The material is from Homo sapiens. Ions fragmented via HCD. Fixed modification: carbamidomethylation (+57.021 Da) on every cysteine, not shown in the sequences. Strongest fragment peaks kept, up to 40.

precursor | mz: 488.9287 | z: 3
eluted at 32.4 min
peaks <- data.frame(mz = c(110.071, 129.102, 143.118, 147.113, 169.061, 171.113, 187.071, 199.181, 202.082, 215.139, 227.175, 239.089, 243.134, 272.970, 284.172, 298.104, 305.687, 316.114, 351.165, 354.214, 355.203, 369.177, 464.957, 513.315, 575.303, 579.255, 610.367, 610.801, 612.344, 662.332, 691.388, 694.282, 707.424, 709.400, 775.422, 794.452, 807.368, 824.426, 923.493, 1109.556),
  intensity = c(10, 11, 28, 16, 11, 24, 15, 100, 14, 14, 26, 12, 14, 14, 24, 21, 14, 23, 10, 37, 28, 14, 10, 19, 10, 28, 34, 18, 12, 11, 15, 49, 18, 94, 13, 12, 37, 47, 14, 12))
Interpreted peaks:
147.113 y1
284.172 y2
612.344 y5
709.400 y6
355.203 y6 2+
824.426 y7
923.493 y8
1109.556 y10
227.175 b2
129.102 y1-H2O
691.388 y6-H2O
610.801 y11-H2O 2+
199.181 a2
187.071 internal Q[+0.9840]G
215.139 internal IQ[+0.9840]-CO
243.134 internal IQ[+0.9840]
298.104 internal Q[+0.9840]GE-H2O
316.114 internal Q[+0.9840]GE
110.071 Imm-H
Best match: IIQ[+0.9840]GEVDPTQVHK
Match probability: 85%
Close rivals: IIQGEVDPTQVHK via the M+1 peak [15%]
A deamidated peptide is hard to tell from a heavier isotope of the unmodified one.
Modified residues: deamidation on Q3
Formula: C64H105N17O22
Intensity explained: 55%
Bond coverage: 8 of 12
Observed mass: 1463.764 Da
Stretches of unproven order: G4-E5, T9-V11